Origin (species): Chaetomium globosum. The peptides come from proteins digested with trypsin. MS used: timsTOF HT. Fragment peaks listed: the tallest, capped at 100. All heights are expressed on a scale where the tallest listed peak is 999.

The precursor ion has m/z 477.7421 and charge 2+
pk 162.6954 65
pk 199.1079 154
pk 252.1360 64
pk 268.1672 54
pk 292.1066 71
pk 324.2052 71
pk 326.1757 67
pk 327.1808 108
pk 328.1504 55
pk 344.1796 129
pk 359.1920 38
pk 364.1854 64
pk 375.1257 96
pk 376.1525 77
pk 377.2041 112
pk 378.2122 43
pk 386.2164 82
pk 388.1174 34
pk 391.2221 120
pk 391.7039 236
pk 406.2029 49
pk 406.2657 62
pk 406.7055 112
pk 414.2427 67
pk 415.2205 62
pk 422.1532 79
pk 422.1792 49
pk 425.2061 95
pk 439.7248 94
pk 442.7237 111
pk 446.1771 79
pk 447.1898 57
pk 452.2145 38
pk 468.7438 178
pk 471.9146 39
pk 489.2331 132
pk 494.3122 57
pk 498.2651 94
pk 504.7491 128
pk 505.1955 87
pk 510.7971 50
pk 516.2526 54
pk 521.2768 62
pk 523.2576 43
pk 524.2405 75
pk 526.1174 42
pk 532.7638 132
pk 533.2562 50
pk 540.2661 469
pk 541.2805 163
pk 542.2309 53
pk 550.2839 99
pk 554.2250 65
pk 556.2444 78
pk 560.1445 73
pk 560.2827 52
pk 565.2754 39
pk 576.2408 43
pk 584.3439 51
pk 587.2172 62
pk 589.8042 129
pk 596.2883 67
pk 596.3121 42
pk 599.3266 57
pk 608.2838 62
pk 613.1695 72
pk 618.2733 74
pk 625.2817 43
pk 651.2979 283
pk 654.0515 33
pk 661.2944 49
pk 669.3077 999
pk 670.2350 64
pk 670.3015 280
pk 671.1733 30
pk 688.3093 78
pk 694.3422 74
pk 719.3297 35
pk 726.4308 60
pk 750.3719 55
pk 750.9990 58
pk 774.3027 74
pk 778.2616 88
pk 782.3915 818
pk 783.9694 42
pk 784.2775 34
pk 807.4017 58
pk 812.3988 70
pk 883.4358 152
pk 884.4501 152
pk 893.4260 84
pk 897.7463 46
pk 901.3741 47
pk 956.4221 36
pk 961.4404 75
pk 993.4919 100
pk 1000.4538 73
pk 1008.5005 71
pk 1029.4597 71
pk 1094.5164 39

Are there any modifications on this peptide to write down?
Nope.

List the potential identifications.
ATLEYTEK
Match probability: 0.99

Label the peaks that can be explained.
* 669.31 = y5
* 782.39 = y6
* 540.27 = y4
* 651.30 = y5-18
* 391.70 = y6^2+
* 468.74 = p-18^2+
* 883.44 = y7
* 344.18 = int. TLE
* 377.20 = y3
* 415.22 = b4
* 268.17 = b3-18
* 359.19 = y3-18

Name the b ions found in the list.
b4.